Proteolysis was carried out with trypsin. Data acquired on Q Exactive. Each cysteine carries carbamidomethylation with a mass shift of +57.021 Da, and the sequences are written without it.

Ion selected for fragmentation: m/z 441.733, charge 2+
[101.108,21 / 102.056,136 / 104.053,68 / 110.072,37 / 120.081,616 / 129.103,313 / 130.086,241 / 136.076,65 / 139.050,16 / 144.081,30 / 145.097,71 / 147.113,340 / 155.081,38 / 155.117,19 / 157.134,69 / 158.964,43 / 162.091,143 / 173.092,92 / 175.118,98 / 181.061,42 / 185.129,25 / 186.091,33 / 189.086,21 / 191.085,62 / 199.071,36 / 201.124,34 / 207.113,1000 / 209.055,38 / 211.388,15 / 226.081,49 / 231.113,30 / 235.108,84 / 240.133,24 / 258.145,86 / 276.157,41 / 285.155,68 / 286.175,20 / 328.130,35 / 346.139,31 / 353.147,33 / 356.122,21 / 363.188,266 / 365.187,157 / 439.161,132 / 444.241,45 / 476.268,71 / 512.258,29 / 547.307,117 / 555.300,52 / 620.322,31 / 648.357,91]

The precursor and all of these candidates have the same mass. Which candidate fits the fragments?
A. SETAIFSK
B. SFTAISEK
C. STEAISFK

The answer is SFTAISEK, option B. Matches among the b and y ions: 1 for A, 7 for B and 2 for C.

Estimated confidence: confident
Peak identities: 101.108 = imm(K), 102.056 = imm(E), 120.081 = imm(F), 129.103 = y1-H2O, 130.086 = y1-NH3, 145.097 = int(TA-CO), 147.113 = y1, 155.081 = int(TA-H2O), 157.134 = int(AI-CO), 173.092 = int(TA), 185.129 = int(AI), 201.124 = int(IS), 207.113 = a2, 235.108 = b2, 258.145 = y2-H2O, 276.157 = y2, 286.175 = int(TAI), 363.188 = y3, 476.268 = y4, 547.307 = y5, 648.357 = y6